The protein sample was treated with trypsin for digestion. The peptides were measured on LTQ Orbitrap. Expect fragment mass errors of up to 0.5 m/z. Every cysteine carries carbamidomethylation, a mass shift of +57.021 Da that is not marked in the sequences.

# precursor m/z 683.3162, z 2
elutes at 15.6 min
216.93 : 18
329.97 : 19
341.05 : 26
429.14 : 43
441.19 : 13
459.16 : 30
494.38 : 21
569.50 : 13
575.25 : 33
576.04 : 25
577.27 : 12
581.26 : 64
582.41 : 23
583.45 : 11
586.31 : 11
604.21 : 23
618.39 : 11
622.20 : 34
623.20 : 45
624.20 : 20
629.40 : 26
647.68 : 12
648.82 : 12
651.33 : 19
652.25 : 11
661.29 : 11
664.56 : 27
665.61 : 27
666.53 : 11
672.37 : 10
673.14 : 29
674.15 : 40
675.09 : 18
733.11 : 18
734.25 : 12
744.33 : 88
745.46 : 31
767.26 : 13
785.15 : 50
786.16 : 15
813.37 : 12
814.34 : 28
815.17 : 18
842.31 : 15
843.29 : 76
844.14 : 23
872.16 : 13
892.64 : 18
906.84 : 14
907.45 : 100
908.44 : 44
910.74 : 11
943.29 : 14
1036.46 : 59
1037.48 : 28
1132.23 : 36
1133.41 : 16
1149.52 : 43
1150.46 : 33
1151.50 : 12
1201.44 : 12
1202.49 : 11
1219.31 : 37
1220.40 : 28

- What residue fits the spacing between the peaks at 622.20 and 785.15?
  Gap 162.95: tyrosine (Y), residue mass 163.06.

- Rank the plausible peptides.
  SELEYYSM(ox)LSK
Match probability: 0.99
Could also be: none

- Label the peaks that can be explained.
  y7: 907.45
y6: 744.33
y5: 581.26
y8: 1036.46
b6: 785.15
y7 13C: 908.44
y9: 1149.52
precursor-18^2: 674.15
b5: 622.20
y9^2: 575.25
y9 13C: 1150.46
y6 13C: 745.46
b4: 459.16
y8 13C: 1037.48
y5 13C: 582.41
b5-18: 604.21
b6 13C: 786.16
b4-18: 441.19
b6-18: 767.26
b10-18: 1201.44
b10-18 13C: 1202.49